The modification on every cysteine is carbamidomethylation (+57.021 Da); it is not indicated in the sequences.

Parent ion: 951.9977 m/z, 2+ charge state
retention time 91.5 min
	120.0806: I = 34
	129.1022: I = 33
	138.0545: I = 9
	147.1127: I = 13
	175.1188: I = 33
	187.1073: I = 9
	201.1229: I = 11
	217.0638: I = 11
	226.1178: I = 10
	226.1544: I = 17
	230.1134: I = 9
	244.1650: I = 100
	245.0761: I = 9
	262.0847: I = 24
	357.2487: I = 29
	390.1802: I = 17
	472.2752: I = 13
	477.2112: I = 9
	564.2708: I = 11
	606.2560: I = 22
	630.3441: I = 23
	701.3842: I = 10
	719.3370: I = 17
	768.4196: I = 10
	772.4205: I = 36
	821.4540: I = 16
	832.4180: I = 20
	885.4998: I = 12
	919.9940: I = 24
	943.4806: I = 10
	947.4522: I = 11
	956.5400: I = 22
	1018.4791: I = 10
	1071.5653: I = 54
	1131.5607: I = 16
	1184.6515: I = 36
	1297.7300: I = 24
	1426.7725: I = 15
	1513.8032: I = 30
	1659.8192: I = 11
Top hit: M(+15.99)NKSELIDAIAASADIPK
P(correct): 99%
Close rivals: none found
Elemental formula: C81H139N21O29S
Precursor neutral mass: 1901.981 Da
Stretches of unproven order: M1-N2, S13-A14
Peak annotations: 147.1127 y1 | 244.1650 y2 | 357.2487 y3 | 472.2752 y4 | 630.3441 y6 | 701.3842 y7 | 772.4205 y8 | 885.4998 y9 | 956.5400 y10 | 1071.5653 y11 | 1184.6515 y12 | 1297.7300 y13 | 1426.7725 y14 | 1513.8032 y15 | 821.4540 y16^2 | 262.0847 b2 | 390.1802 b3 | 477.2112 b4 | 606.2560 b5 | 719.3370 b6 | 832.4180 b7 | 947.4522 b8 | 1018.4791 b9 | 1131.5607 b10 | 1659.8192 b16 | 129.1022 y1-H2O | 226.1544 y2-H2O | 768.4196 b7-CH4SO | 919.9940 parent-CH4SO^2 | 943.4806 parent-NH3^2 | 230.1134 AAS internal

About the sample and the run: Digestion was done with trypsin. MS/MS acquired on Q Exactive HF.